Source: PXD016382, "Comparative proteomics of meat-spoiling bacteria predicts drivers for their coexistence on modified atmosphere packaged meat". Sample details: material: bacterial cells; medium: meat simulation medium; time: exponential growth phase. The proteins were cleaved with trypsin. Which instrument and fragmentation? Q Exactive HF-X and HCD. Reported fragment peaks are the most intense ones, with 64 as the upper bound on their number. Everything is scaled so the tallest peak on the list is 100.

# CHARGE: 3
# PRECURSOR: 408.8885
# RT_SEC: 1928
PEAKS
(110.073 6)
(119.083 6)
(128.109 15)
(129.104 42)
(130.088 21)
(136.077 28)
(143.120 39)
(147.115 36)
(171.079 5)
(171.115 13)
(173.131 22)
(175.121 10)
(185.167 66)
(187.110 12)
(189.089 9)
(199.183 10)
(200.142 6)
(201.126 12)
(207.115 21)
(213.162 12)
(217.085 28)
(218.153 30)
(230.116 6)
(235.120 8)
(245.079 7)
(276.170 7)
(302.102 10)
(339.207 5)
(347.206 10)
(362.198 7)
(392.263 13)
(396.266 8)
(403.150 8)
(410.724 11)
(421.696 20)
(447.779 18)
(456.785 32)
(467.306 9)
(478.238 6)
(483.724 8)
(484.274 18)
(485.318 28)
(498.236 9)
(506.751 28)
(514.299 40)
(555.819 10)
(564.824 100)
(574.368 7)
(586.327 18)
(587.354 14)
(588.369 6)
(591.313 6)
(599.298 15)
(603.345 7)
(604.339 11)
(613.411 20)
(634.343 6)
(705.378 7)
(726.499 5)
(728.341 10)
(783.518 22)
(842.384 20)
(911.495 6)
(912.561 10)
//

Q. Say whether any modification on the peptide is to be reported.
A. No.

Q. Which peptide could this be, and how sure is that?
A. LVGLNEDHATR
Confidence: 99%
Also possible: n/a

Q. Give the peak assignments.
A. {"imm. H": 110.073, "y1+": 175.121, "a2+": 185.167, "b2+": 213.162, "y2+": 276.170, "y3+": 347.206, "y7++": 421.696, "y8++": 478.238, "y4+": 484.274, "y9-NH3++": 498.236, "y9++": 506.751, "y5+": 599.298, "y6+": 728.341, "y7+": 842.384}

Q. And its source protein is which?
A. ABC transporter ATP-binding protein (KIJ07_01305, A0ABS7V1S3, Leuconostoc gelidum), residues 140 to 150; number of other genes with the same peptide: 2.

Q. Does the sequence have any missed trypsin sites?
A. None were missed.

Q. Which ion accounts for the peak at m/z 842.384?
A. m/z 842.384 = y7+; the last 7 residues (NEDHATR), charge 1+.

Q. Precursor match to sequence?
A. The theoretical value, m/z 408.8826, yields a relative error of +14.5 ppm.